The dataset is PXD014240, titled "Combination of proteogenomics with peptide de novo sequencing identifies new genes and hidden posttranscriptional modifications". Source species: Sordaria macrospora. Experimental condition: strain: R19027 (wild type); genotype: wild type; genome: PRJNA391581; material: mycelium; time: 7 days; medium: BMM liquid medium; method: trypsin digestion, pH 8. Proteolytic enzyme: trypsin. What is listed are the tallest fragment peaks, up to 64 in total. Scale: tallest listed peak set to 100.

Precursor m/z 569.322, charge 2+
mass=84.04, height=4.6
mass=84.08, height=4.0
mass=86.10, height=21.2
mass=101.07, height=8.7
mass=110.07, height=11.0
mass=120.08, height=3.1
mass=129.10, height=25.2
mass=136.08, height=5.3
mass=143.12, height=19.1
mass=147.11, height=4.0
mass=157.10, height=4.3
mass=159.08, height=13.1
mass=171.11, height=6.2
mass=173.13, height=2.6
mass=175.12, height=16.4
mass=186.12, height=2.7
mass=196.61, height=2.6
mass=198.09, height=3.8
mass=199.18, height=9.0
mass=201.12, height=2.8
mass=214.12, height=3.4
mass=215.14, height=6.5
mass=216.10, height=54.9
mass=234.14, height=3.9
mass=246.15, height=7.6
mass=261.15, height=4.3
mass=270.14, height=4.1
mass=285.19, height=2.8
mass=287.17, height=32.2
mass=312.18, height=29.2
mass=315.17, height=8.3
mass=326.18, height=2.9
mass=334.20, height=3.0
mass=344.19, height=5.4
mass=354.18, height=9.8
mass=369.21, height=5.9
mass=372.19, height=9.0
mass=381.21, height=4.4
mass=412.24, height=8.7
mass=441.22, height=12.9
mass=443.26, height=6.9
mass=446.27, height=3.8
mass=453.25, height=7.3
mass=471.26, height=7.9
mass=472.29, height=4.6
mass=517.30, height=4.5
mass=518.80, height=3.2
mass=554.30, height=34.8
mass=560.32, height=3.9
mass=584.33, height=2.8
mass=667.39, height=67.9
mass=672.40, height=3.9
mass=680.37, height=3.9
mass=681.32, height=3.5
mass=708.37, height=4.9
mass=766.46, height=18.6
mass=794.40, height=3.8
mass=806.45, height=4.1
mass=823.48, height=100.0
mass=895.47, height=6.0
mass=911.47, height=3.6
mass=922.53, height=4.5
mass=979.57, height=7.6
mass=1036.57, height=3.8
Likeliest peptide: TGGVGVILEHR [0.99]
PTMs: none | Cleavages seen: 10 of 10 | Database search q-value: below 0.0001 | Source protein: Uncharacterized protein (SMACR_01511, A0A8S8ZJU7) | Protein positions: 129-139 | Species: Sordaria macrospora | Cleavage: one end was not made by the enzyme | Stretches of unproven order: none
Fragment assignments:
y7 823.48
y5 667.39
b3 216.10
y4 554.30
a4 287.17
y2 312.18
internal GV-CO 129.10
L/I immonium 86.10
y6 766.46
y1 175.12
b2 159.08
y3 441.22
H immonium 110.07
b5-H2O 354.18
b5 372.19
y7++ 412.24
b4 315.17
b6 471.26
y9 979.57
b6-H2O 453.25
a6 443.26
a5 344.19
E-H2O immonium 84.04
internal GV 157.10
y7-NH3 806.45
parent-H2O++ 560.32
b3-H2O 198.09
internal GGV 214.12
y10++ 518.80
y5++ 334.20
b7 584.33